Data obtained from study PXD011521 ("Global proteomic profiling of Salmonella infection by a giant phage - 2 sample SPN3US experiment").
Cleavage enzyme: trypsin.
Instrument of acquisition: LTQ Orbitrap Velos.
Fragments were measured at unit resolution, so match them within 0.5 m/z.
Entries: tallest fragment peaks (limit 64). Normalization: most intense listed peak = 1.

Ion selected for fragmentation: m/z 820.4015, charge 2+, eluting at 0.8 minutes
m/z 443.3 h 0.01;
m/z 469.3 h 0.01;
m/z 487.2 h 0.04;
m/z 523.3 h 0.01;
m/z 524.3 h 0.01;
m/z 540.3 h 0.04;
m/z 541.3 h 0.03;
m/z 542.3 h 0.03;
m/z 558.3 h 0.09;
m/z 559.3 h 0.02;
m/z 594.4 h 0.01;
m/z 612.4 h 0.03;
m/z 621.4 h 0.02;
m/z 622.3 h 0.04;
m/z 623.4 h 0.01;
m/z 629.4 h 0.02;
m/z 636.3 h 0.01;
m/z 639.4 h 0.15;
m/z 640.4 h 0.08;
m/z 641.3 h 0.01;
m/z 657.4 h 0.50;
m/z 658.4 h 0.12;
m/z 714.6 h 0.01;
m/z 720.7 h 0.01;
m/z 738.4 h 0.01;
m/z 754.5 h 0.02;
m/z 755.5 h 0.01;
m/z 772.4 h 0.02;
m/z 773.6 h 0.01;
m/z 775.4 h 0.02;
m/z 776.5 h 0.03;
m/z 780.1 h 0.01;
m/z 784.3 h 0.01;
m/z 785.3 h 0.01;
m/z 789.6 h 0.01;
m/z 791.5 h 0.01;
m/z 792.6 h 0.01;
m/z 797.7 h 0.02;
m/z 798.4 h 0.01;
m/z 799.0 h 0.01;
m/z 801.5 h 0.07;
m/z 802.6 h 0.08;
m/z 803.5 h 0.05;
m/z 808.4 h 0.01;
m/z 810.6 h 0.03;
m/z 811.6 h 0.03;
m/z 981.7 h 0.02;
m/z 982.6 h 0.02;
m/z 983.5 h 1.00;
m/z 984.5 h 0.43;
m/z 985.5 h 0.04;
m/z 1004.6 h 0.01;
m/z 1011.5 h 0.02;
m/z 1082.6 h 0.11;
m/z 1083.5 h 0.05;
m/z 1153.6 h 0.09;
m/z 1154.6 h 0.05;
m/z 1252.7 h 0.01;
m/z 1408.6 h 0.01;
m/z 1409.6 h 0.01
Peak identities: 983.5 y9, 1082.6 y10, 1153.6 y11, 487.2 b5, 558.3 b6, 540.3 b6-H2O, 629.4 a7, 639.4 b7-H2O or y6-H2O, 657.4 y6 or b7, 559.3 b6 M+1, 984.5 y9 M+1, 1083.5 y10 M+1, 1154.6 y11 M+1
Top hit: DGSQVAVPNDPTNLGR (confident)
Precursor error: -4.7 ppm
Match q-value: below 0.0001
Observed mass: 1638.788 Da